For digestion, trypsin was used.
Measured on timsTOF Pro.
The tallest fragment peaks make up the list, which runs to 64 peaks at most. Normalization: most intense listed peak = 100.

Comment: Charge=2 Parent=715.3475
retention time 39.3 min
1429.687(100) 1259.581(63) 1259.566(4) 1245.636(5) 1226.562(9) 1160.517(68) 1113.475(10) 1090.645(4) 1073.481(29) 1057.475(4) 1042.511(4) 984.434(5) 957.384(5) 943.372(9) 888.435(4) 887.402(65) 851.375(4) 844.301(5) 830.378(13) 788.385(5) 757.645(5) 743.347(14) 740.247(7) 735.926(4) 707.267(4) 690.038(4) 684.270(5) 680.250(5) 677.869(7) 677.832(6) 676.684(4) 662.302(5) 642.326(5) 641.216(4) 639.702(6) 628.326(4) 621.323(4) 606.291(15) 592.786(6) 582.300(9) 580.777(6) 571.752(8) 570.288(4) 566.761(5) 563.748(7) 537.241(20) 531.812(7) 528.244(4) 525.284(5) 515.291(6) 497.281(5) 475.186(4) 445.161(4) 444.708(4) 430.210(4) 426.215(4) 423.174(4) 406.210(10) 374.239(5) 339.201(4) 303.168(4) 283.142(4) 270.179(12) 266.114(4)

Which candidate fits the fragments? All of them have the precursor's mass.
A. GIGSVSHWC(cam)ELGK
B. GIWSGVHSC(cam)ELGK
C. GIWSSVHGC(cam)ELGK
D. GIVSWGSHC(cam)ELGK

Answer: D
Looking at matched b and y ions, we get 5 for A, 6 for B, 5 for C and 12 for D.

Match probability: 99%
Fragment assignments: 606.291 = y5+, 743.347 = y6+ +H, 830.378 = y7+ +S, 887.402 = y8+ +G, 1073.481 = y9+ +W, 537.241 = y9++, 1160.517 = y10+ +S, 1259.581 = y11+ +V, 270.179 = b3+ +GIV, 984.434 = b9+, 1113.475 = b10+ +E, 1226.562 = b11+ +L, 528.244 = y9-H2O++, 571.752 = y10-H2O++, 677.832 = y12-H2O++, 339.201 = b4-H2O+, 525.284 = b5-H2O+, 582.300 = b6-H2O+, 1429.687 = precursor+, 430.210 = internal VSWG